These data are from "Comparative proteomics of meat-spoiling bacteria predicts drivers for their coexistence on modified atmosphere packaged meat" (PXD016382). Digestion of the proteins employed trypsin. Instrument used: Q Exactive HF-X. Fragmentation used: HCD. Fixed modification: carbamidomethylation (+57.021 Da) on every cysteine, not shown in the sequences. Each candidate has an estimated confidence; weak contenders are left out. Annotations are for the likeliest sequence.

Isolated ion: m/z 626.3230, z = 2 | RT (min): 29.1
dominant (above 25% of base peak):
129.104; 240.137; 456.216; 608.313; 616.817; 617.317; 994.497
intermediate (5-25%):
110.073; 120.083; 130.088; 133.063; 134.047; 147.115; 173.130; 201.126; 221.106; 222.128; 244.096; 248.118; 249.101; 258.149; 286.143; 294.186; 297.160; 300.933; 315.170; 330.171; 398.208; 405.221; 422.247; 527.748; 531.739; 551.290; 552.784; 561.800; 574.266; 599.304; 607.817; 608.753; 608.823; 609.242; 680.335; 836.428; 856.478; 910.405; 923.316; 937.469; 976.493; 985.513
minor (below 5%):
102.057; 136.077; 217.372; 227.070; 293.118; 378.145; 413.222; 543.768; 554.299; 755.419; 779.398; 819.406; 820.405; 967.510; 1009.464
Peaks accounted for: {"y1": 147.115, "y2": 294.186, "y3": 422.247, "y4": 551.290, "y5": 680.335, "y6": 779.398, "y7": 836.428, "y8": 937.469, "y9": 994.497, "y10++": 561.800, "b2": 258.149, "b3": 315.170, "y1-H2O": 129.104, "y1-NH3": 130.088, "y3-NH3": 405.221, "y7-NH3": 819.406, "y9-H2O": 976.493, "b2-H2O": 240.137, "b3-H2O": 297.160, "b4-H2O": 398.208, "b5-NH3": 456.216, "b6-H2O": 554.299, "a1": 102.057, "precursor-H2O++": 617.317, "internal GVE": 286.143, "immonium F": 120.083, "y7-NH3 isotope": 820.405}
What it could be:
  EKGTGVEEQFK (confidence 99%)
Calculated mass: 1250.6143 Da
Precursor mass error: +13.7 ppm
Intensity explained: 63%
Bonds covered: 10 of 10
Protein: MBL fold metallo-hydrolase (RAK27_14340, A0AAW9K7U0)
Taxon: Carnobacterium maltaromaticum
Measured neutral mass: 1250.631 Da